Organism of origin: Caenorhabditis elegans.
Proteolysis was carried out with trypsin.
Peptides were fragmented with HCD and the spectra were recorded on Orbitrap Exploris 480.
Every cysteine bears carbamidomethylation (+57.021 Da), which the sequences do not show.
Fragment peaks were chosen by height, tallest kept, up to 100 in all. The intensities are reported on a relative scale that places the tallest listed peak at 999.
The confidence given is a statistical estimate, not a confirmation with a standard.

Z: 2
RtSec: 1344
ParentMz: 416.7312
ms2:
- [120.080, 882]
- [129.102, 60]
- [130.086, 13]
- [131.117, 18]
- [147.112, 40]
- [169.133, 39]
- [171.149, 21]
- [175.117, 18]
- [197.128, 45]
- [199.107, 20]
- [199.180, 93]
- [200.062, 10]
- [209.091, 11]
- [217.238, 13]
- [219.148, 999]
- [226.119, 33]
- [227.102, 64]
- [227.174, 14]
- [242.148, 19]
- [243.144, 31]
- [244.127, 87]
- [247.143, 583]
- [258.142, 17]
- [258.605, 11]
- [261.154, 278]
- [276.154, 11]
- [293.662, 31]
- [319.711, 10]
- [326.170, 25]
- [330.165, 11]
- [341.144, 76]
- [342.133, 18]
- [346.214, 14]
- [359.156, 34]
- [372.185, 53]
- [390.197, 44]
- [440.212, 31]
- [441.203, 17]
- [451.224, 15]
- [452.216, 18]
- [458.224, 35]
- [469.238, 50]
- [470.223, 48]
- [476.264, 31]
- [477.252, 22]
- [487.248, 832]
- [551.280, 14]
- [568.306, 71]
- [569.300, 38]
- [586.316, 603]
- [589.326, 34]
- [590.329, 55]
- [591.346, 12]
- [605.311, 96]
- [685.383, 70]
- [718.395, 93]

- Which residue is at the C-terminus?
  Lysine, symbol K.

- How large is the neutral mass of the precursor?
  In daltons, 831.448, from (m/z − 1.00728) × 2.

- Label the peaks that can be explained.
  147.11: y1 +K
261.15: y2 +N
390.20: y3 +E
487.25: y4 +P
244.13: y4++
586.32: y5 +V
293.66: y5++
685.38: y6 +V
247.14: b2 +FV
346.21: b3 +V
129.10: y1-H2O
130.09: y1-NH3
243.14: y2-H2O
372.19: y3-H2O
469.24: y4-H2O
470.22: y4-NH3
568.31: y5-H2O
219.15: a2
169.13: VP-CO internal
197.13: VP internal
199.11: PE-CO internal
209.09: PE-H2O internal
227.10: PE internal
326.17: VPE internal
341.14: PEN internal
440.21: VPEN internal
120.08: imm(F)

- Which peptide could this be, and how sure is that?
  - FVVPENK (confident, 99%)